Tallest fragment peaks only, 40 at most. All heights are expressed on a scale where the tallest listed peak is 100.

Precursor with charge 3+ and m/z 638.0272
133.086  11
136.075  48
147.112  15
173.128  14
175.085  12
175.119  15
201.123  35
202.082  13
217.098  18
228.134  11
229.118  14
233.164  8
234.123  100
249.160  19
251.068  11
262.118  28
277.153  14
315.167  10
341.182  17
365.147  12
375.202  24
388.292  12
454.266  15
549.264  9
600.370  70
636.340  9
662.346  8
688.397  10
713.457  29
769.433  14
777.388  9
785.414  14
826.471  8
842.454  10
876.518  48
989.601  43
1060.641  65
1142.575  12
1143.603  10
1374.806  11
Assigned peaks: 147.11 y1 +K; 388.29 y3 +KL; 600.37 y5 +PD; 713.46 y6 +L; 876.52 y7 +Y; 989.60 y8 +L; 1060.64 y9 +A; 1374.81 y12 +SNI; 769.43 y13^2+ +Y; 262.12 b2 +NF; 375.20 b3 +L; 234.12 a2; 202.08 int(SN); 228.13 int(NI); 249.16 int(LY-28); 277.15 int(LY); 315.17 int(SNI); 341.18 int(PDK); 365.15 int(YSN); 454.27 int(LPDK); 136.08 immonium Y
Peptide call: NFLYSNIALYLPDKLK (prob. 99%)
Modified residues: none
Formula: C92H142N20O24
Precursor error: +4.8 ppm
Explained intensity: 72%
Bonds covered: 10 of 15
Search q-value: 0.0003
Measured neutral mass: 1911.060 Da
Order not fixed by the main ion series: N1-F2, S5-I7, P12-D13, K14-L15

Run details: Digestion protease: trypsin. Acquisition details: instrument Orbitrap Fusion, fragmentation HCD.